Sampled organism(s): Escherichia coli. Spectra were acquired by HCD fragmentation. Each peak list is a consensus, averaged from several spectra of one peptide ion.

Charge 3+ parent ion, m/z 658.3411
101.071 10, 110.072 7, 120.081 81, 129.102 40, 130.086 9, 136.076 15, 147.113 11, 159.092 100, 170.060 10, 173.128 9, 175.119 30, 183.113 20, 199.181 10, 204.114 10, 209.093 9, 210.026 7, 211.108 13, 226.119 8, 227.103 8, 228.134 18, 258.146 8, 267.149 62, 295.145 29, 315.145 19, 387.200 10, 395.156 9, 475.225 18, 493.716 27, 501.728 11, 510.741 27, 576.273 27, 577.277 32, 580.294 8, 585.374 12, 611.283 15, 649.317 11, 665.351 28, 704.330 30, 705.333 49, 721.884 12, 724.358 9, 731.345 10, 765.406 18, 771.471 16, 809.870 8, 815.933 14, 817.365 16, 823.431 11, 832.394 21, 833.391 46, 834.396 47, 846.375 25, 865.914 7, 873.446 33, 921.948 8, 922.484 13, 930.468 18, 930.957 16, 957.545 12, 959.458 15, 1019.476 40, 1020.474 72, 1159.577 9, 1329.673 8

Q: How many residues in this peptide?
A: Length: 17 residues.

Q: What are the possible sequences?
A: LNDTSIGIELENRGWQK
Certainty: high, 99%

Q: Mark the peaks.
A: y1 (147.113), y9 (1159.577), y9++ (580.294), y11 (1329.673), y11++ (665.351), y12++ (721.884), y13++ (765.406), y14++ (815.933), y15++ (873.446), y16++ (930.468), b2 (228.134), y1-H2O (129.102), y1-NH3 (130.086), y2-NH3 (258.146), y16-NH3++ (921.948), b2-NH3 (211.108), Q immonium (101.071), W immonium (159.092), y16++ 13C (930.957)

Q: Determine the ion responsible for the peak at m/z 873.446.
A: Peak at m/z 873.446, assigned y15++: the last 15 residues (DTSIGIELENRGWQK), charge 2+.

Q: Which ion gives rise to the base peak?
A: At m/z 159.092 the ion is W immonium, which denotes the immonium ion of tryptophan.

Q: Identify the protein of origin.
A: N-acetylmuramoyl-L-alanine amidase AmiD (amiD, P75820), residues 111 to 127.